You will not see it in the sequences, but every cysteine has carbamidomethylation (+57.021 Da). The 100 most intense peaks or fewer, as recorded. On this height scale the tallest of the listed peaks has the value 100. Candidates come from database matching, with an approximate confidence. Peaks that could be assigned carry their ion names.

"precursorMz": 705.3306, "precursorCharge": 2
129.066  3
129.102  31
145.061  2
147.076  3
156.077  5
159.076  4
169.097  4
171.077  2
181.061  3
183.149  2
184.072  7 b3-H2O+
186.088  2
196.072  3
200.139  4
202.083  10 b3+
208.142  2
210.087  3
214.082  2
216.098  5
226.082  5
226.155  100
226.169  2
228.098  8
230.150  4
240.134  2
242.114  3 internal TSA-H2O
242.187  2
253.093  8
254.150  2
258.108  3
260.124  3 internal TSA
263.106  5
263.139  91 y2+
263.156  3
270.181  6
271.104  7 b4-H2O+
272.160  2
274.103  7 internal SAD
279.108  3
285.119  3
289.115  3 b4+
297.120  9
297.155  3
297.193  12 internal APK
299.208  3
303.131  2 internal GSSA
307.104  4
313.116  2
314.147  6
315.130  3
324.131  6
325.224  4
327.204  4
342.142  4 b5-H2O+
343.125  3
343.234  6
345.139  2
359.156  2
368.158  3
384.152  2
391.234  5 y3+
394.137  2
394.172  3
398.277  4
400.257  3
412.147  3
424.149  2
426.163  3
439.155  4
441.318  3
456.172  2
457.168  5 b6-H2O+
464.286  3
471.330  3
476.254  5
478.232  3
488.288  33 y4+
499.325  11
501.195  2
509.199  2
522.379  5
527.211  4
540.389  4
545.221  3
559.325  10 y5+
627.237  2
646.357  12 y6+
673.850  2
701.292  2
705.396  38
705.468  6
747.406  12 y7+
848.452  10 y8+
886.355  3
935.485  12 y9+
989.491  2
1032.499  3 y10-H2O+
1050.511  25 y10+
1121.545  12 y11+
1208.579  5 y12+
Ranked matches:
1. GGSSADSTTSAPKPF (prob. 99%)
PTMs: none
Molecular formula: C59H92N16O24
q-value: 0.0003
From protein: Nuclear pore complex protein npp-16 (npp-16, Q7K6X4)
Order not shown by the fragments: G1-S3, P14-F15

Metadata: Sample species: Caenorhabditis elegans. The protein sample was treated with chymotrypsin for digestion.